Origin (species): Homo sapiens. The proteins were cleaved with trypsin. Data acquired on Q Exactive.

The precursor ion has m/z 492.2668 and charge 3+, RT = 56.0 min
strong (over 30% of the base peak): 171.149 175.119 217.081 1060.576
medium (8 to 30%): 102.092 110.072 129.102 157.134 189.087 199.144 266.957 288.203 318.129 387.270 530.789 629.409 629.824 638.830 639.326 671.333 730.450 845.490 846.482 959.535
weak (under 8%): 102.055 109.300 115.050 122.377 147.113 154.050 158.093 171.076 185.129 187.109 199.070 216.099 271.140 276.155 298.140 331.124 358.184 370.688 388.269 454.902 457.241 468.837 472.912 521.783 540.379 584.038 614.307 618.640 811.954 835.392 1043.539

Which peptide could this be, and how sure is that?
#1 VVSETNDTK[+114.0429]VLR (confidence 99%)

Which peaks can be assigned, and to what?
y1+: 175.119
y2+: 288.203
y3+: 387.270
y4+: 629.409
y5+: 730.450
y6+: 845.490
y7+: 959.535
y8+: 1060.576
y8++: 530.789
y10++: 638.830
b2+: 199.144
y1-NH3+: 158.093
y8-NH3+: 1043.539
y8-H2O++: 521.783
y10-H2O++: 629.824
a2+: 171.149
int VS: 187.109
int SE-CO: 189.087
int SE-H2O: 199.070
int TN: 216.099
int SE: 217.081
int SET: 318.129
int TND: 331.124
E immonium: 102.055
y10++ M+1: 639.326

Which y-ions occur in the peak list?
y1, y2, y3, y4, y5, y6, y7, y8 and y10.

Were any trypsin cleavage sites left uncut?
None present.

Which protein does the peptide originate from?
Keratin, type I cytoskeletal 18 (KRT18, P05783), residues 418 to 429.

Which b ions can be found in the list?
b2.